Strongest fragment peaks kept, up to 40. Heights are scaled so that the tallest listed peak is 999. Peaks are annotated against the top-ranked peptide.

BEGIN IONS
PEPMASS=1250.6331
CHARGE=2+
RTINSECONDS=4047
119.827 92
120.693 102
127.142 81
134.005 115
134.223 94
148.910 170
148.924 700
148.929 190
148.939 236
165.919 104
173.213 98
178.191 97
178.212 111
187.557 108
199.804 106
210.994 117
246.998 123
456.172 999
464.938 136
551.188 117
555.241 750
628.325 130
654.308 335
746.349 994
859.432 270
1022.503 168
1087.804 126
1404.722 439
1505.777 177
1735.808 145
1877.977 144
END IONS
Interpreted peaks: 456.172 [b5], 555.241 [b6], 654.308 [b7], 746.349 [y7], 859.432 [y8], 1022.503 [y9], 1404.722 [y13], 1505.777 [y14]
ID: [Gln->pyro-Glu]-QSAADVVLDITPTAIYLPQMGGEK
Certainty: 90%
Close rivals: n/a
PTMs: cyclisation to pyroglutamate on the N-terminus
Formula: C111H178N26O37S
Monoisotopic mass: 2499.2567 Da
Precursor error: -2.0 ppm
Bonds covered: 8 of 23
Precursor neutral mass: 2499.252 Da
Residues whose order the peaks leave open: Q1-D5, L8-I10, P12-I15, P18-K24

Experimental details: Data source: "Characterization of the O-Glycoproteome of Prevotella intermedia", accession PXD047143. This one is from Prevotella intermedia ATCC 25611 = DSM 20706. Sample details: strain: ATCC 25611. Enzyme used for proteolysis: trypsin. MS instrument: Orbitrap Fusion Lumos.